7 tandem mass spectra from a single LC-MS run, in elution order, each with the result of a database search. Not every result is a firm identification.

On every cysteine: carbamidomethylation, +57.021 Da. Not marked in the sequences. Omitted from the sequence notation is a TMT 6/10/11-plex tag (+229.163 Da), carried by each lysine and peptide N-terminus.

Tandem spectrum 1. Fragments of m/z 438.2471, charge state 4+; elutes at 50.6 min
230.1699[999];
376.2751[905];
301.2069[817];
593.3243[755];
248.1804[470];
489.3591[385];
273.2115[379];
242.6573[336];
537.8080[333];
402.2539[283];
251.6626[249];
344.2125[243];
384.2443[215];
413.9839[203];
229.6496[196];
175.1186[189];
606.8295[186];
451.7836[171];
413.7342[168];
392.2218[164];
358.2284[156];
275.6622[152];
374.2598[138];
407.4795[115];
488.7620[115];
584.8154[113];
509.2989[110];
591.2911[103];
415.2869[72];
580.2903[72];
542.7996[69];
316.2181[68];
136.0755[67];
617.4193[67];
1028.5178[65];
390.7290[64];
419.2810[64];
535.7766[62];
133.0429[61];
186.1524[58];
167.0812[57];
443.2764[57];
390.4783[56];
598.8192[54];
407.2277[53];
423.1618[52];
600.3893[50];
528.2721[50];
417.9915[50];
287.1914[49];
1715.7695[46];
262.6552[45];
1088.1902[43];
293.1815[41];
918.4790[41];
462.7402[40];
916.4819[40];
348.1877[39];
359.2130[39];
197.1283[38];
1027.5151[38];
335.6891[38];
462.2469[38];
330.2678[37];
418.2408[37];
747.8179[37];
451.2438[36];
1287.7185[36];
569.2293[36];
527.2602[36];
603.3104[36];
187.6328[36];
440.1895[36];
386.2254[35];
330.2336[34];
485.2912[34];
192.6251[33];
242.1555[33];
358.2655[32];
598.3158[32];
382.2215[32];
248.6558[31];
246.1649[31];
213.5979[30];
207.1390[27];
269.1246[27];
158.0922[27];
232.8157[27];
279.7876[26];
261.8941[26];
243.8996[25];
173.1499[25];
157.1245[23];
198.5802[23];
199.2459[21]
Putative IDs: none found

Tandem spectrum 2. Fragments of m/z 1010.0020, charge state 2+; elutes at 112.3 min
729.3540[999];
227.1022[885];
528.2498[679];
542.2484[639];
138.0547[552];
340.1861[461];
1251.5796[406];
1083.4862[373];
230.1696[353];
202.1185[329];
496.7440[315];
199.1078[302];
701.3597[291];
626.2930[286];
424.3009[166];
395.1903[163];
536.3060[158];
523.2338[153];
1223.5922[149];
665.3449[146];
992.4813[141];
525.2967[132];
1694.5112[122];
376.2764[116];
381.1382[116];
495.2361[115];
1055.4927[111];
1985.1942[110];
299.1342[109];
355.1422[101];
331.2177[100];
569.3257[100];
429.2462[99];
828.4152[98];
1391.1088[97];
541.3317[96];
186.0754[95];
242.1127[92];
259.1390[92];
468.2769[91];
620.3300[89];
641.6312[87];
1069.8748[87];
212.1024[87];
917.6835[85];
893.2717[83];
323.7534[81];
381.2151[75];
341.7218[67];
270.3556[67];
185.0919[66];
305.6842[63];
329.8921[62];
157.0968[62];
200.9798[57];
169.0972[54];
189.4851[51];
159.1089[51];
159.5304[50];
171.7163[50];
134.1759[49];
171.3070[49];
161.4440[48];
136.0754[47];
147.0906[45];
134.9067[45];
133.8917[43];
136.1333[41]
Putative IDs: unassigned

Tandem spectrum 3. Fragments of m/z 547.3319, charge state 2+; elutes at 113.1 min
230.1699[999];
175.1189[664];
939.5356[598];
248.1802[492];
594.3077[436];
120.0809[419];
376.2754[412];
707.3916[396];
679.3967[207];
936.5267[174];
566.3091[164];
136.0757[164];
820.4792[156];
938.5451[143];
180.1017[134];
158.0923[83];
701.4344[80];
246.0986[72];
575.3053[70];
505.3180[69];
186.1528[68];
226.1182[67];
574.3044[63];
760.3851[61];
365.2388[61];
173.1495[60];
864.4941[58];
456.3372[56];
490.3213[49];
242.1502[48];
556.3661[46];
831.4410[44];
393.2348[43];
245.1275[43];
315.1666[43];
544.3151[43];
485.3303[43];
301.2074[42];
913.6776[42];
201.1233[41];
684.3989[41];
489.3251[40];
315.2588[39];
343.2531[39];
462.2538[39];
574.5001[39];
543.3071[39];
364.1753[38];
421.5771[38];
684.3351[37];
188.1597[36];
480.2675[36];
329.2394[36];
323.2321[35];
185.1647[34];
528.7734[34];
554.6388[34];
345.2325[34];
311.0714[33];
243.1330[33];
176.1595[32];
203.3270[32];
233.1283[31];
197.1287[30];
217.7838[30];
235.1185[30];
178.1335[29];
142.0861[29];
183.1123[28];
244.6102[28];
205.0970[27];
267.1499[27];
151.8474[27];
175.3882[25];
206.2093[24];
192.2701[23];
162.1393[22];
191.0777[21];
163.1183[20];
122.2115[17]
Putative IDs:
1) YSNLLVR (confidence 60%)
Marked peaks: 136.08 imm(Y) | 158.09 y(1)-NH3 | 175.12 y(1) | 230.17 whole tag | 315.17 internal-SNL | 365.24 a(1) | 393.23 b(1) | 462.25 b(2)-H2O | 480.27 b(2) | 566.31 a(3) | 594.31 b(3) | 679.40 a(4) | 684.40 y(6)-NH3 | 701.43 y(6) | 707.39 b(4) | 820.48 b(5)

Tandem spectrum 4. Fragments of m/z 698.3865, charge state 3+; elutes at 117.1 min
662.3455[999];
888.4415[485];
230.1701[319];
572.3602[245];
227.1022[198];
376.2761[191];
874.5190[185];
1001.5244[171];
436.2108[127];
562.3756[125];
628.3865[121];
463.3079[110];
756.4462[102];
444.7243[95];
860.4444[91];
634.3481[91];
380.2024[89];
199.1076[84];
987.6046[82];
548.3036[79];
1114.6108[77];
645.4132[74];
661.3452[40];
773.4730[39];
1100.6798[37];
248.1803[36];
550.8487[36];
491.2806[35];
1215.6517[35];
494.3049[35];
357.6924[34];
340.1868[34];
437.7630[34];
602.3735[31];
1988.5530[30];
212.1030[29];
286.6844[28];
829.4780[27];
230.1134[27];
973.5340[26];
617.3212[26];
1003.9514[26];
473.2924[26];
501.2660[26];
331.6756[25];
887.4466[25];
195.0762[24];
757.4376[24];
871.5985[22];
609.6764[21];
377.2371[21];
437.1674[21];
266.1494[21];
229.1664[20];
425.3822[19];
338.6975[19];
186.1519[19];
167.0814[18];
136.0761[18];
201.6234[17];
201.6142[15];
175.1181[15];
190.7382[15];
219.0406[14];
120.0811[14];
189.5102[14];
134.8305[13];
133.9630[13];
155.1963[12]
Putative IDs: unassigned

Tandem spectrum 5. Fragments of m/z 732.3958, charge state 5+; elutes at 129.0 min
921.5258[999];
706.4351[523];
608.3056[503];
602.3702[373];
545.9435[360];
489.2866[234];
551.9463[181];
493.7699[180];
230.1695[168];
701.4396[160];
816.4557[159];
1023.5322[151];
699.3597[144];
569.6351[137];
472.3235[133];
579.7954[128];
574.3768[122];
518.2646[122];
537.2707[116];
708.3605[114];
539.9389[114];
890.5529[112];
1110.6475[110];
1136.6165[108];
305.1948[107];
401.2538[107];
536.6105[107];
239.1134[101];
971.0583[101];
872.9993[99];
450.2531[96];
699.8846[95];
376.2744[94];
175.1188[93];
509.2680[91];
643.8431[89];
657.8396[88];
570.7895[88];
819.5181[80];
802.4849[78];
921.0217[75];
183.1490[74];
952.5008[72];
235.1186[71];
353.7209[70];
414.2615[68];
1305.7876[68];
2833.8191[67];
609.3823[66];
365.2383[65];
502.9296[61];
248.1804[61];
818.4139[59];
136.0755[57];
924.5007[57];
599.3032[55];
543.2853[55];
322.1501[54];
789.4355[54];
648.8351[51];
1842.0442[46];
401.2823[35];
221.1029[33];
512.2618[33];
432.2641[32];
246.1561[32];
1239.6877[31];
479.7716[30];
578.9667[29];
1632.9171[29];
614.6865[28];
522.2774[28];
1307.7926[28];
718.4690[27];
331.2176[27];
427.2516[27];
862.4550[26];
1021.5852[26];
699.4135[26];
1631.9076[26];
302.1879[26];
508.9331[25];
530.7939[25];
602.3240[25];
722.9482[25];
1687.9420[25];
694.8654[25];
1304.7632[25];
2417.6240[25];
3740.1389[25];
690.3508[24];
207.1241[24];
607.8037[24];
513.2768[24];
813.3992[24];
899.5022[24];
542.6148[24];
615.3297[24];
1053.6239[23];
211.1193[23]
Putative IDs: unassigned

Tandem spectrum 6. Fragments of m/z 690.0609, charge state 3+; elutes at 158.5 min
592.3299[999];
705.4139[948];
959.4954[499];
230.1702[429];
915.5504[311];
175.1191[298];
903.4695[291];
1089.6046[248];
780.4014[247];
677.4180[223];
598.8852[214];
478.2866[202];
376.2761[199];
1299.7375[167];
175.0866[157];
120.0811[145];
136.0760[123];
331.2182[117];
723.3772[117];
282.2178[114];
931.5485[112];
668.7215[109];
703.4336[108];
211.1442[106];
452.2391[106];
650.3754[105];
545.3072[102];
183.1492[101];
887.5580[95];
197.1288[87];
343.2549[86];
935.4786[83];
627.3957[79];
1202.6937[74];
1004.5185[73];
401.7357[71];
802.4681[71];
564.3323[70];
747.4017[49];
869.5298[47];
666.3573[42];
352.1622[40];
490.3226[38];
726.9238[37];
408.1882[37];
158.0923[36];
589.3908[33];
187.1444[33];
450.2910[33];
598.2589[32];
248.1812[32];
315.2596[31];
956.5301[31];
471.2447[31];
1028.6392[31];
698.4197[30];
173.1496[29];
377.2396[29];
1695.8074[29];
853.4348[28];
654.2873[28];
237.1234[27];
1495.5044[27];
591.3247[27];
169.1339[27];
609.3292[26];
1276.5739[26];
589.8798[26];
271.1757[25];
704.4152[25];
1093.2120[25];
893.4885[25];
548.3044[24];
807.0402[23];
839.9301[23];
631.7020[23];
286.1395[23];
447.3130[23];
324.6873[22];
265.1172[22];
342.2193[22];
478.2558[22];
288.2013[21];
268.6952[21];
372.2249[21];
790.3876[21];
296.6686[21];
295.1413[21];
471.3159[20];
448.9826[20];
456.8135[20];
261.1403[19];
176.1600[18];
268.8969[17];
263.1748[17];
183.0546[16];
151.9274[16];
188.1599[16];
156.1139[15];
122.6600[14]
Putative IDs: no confident match

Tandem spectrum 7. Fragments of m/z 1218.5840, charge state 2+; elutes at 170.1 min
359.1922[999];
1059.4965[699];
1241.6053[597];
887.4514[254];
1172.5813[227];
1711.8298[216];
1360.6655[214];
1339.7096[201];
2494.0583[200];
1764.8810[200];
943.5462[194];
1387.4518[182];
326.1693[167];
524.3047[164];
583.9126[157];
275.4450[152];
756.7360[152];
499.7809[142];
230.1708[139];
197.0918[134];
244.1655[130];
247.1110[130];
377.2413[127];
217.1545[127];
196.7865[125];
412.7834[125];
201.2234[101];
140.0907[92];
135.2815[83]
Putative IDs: no confident match

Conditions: The sample comes from Homo sapiens. Sample conditions: material: lung tissue; clinical group: never-smoker lung adenocarcinoma without EGFR or ALK alteration; extract: tryptic peptides, high-pH reversed-phase fraction, global proteome; fraction: 12. Digest: trypsin. Data were collected with HCD fragmentation on Q Exactive.